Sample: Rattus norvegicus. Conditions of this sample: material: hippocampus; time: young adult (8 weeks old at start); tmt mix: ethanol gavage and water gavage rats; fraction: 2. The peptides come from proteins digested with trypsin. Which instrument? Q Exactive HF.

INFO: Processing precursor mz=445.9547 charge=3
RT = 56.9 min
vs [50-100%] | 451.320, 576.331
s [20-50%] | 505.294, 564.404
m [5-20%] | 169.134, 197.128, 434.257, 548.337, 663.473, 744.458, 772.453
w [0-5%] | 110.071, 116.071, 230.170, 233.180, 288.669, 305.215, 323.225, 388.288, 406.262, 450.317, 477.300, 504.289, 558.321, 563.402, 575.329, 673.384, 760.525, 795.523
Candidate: [TMTpro]-EAAPVIK[TMTpro], 99%
Molecular formula: C49[13C]14H108N10[15N]4O16; Error: +0.3 ppm; Backbone bonds with an ion: 6 of 6; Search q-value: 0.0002; Order not shown by the fragments: none
Labelled peaks: 169.134: int PV-CO, 197.128: int PV, 305.215: intact tag, 406.262: a(1), 434.257: b(1), 451.320: y(1), 477.300: a(2), 505.294: b(2), 548.337: a(3), 558.321: b(3)-H2O, 564.404: y(2), 576.331: b(3), 663.473: y(3), 673.384: b(4), 744.458: a(5), 760.525: y(4), 772.453: b(5)